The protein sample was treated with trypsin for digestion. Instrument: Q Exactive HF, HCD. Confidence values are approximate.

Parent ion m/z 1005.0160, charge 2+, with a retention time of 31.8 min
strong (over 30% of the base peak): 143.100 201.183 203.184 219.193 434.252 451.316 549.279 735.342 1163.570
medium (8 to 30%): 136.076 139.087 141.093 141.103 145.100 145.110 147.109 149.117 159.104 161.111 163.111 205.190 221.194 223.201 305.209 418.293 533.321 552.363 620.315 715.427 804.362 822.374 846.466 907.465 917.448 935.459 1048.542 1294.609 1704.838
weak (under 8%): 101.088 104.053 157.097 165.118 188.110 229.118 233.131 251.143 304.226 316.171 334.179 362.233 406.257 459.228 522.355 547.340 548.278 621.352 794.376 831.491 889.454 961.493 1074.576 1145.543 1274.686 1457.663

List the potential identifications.
(+304.21)-EDADSLIDMYTK(+304.21) (99%)

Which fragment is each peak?
- 104.053: imm M
- 136.076: imm Y
- 229.118: int(ID)
- 305.209: intact tag
- 406.257: a1+
- 434.252: b1+
- 451.316: y1+
- 549.279: b2+
- 552.363: y2+
- 620.315: b3+
- 715.427: y3+
- 735.342: b4+
- 794.376: a5+
- 804.362: b5-H2O+
- 822.374: b5+
- 846.466: y4+
- 907.465: a6+
- 917.448: b6-H2O+
- 935.459: b6+
- 961.493: y5+
- 1048.542: b7+
- 1074.576: y6+
- 1163.570: b8+
- 1274.686: y8+
- 1294.609: b9+
- 1457.663: b10+